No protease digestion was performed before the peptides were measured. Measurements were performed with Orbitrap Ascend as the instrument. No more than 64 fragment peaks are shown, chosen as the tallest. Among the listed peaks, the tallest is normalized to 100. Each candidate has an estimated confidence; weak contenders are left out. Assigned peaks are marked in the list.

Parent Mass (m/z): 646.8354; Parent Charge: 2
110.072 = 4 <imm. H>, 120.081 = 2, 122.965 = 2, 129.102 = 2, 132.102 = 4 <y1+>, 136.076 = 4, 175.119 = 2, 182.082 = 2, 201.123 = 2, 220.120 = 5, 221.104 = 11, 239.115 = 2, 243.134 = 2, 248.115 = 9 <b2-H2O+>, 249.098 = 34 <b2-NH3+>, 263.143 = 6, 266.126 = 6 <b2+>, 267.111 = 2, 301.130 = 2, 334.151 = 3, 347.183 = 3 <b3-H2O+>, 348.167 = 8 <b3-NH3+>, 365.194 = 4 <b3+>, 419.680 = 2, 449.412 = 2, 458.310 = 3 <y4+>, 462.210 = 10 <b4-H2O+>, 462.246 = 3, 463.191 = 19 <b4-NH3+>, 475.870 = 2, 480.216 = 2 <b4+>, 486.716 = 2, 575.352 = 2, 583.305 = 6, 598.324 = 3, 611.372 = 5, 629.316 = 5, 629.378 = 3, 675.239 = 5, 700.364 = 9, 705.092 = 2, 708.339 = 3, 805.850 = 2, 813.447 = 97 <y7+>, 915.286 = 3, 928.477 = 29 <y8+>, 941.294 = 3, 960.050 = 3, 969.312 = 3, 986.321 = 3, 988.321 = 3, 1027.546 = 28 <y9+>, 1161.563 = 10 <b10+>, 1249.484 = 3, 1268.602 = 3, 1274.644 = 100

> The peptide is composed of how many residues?
11 residues.

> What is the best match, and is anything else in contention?
QHVDPEEAVRI
Confidence: almost certain
Next best: n/a